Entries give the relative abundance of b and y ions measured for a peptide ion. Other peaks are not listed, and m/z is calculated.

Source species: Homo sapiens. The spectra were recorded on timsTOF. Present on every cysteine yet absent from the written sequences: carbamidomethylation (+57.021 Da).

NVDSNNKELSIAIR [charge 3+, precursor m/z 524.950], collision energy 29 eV
288.203:39.2 "y2";359.240:95.3 "y3";472.324:23.6 "y4";522.314:67.6 "y9++";559.356:62.8 "y5";579.336:40.6 "y10++";622.852:63.5 "y11++";644.263:24.3 "b6"
672.440:65.5 "y6";680.365:100.0 "y12++";729.899:36.5 "y13++";801.483:98.6 "y7";929.578:44.6 "y8";1043.621:15.5 "y9";1244.696:70.3 "y11"

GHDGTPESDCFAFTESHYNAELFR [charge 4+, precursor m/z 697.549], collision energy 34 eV
310.115:41.6 "b3";322.187:55.7 "y2";347.643:56.4 "b7++";367.136:32.9 "b4";375.201:36.2 "y6++";391.159:21.5 "b8++";468.184:42.9 "b5";525.262:73.1 "y8++"
528.688:87.9 "b10++";564.314:42.9 "y4";568.778:68.5 "y9++";635.351:49.0 "y5";637.741:100.0 "b12++";683.823:92.6 "y11++";694.279:27.5 "b7";749.394:44.3 "y6"
757.357:61.1 "y12++";781.311:44.3 "b8";792.876:36.9 "y13++";866.410:46.3 "y14++";912.457:45.0 "y7";946.425:49.0 "y15++";1047.455:30.9 "y17++";1049.516:34.2 "y8"
1056.369:42.9 "b10";1203.437:53.7 "b11";1366.639:20.8 "y11"

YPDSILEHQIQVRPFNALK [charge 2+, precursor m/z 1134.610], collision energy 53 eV
376.150:58.3 "b3";576.266:87.9 "b5";689.350:91.2 "b6";818.393:61.5 "b7";955.452:100.0 "b8";1083.510:72.5 "b9";1185.710:37.4 "y10";1196.595:23.1 "b10"